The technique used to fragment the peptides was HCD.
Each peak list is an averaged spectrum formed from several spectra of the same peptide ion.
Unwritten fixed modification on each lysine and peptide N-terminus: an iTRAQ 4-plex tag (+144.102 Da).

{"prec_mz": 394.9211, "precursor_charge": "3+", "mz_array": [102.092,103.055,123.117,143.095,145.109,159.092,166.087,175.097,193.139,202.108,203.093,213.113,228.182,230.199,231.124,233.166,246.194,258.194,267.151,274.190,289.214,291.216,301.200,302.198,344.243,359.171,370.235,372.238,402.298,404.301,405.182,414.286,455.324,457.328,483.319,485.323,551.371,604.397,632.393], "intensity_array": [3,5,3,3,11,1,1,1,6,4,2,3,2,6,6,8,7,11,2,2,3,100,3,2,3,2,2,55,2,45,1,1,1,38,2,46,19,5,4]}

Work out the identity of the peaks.
y1 +K	291.216
y2 +I	404.301
y3 +F	551.371
b1 +L	258.194
b2 +N	372.238
b3 +L	485.323
b4 +F	632.393
y1-NH3	274.190
a1	230.199
a2	344.243
a3	457.328
a4	604.397
intact tag	145.109

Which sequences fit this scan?
LNLFFIK - high

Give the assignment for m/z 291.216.
m/z 291.216 represents y1, namely the last residue (K), charge 1+.